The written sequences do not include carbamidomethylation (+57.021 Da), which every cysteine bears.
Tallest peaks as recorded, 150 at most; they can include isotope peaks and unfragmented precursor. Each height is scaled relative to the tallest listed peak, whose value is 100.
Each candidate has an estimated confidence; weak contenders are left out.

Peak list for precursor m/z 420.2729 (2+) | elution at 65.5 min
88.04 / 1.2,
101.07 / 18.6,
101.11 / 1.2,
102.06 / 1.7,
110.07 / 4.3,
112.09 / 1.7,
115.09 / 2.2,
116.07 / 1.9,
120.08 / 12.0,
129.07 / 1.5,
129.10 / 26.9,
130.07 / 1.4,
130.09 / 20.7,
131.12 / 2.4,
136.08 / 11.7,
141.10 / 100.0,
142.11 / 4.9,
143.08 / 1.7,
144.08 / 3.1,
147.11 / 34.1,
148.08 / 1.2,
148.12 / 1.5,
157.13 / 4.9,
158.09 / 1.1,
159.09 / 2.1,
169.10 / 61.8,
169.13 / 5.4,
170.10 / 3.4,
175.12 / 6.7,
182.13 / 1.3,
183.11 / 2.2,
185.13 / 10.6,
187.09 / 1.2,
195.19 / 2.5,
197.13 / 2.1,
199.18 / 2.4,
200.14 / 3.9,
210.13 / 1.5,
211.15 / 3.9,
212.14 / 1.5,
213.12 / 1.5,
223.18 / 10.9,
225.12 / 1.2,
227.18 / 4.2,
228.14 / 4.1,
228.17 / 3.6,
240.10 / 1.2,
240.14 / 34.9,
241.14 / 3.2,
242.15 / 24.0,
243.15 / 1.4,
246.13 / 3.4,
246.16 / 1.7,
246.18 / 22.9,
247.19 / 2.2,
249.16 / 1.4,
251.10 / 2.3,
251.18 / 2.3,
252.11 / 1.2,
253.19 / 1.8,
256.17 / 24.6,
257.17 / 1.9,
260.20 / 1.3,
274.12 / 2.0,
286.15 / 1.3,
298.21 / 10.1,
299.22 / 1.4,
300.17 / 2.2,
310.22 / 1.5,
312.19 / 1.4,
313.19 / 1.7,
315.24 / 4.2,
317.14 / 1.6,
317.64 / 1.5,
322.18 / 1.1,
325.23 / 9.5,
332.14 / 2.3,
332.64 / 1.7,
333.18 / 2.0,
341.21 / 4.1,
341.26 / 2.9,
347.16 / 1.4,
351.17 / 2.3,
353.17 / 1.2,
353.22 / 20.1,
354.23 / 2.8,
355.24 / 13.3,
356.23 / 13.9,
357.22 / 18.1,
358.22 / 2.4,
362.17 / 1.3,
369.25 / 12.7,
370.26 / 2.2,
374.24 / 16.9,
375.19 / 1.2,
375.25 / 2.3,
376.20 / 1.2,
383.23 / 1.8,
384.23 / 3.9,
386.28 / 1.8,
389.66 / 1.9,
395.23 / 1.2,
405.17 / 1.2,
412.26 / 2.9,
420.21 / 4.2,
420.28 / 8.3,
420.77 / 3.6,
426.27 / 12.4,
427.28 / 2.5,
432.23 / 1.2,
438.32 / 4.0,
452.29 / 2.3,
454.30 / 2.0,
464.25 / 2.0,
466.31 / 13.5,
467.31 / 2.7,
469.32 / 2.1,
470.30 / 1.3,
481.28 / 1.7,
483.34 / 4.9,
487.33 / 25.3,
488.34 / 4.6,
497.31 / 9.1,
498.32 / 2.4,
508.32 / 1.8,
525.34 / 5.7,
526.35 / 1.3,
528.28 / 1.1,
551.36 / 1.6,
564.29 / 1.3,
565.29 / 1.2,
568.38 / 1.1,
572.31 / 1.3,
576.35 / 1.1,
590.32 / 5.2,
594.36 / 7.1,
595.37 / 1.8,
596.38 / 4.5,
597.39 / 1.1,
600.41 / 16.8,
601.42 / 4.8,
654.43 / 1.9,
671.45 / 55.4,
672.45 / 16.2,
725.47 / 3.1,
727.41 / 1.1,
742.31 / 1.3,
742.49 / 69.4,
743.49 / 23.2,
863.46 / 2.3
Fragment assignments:
mz,ion
101.07,Q immonium
101.11,K immonium
115.09,AA-CO internal
129.10,y1-H2O
130.09,y1-NH3
141.10,a2
142.11,a2+i
143.08,AA internal
147.11,y1
148.12,y1+i
157.13,AL-CO internal
169.10,b2
170.10,b2+i
185.13,AL internal
199.18,LL-CO internal
200.14,QV-CO internal
212.14,a3
227.18,LL internal
228.14,QV internal
228.17,y2-H2O
240.14,b3
241.14,b3+i
242.15,LQ internal
243.15,LQ internal+i
246.18,y2
247.19,y2+i
256.17,AAL internal
257.17,AAL internal+i
298.21,ALL internal
299.22,ALL internal+i
325.23,a4
353.22,b4
354.23,b4+i
355.24,LLQ internal
356.23,y3-H2O
357.22,y3-NH3
358.22,y3-NH3+i
369.25,AALL internal
370.26,AALL internal+i
374.24,y3
375.25,y3+i
426.27,ALLQ internal
427.28,ALLQ internal+i
454.30,LLQV internal
466.31,b5
467.31,b5+i
469.32,y4-H2O
470.30,y4-NH3
487.33,y4
576.35,b6-H2O
594.36,b6
595.37,b6+i
600.41,y5
601.42,y5+i
654.43,y6-NH3
671.45,y6
672.45,y6+i
725.47,y7-NH3
742.49,y7
743.49,y7+i
Match: PAALLQVK
Assignment confidence: 99%
Modifications: none; Calculated mass: 838.5276 Da; Precursor mass error: +4.3 ppm; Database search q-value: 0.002; Observed mass: 838.531 Da; Stretches of unproven order: none

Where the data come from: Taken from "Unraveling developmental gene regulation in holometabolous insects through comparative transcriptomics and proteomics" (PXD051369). Organism: Bombyx mori. Recorded for this sample: material: whole animal; time: egg, freshly laid (white); stage: egg. For digestion, trypsin was used. Instrument: Orbitrap Exploris 480, HCD.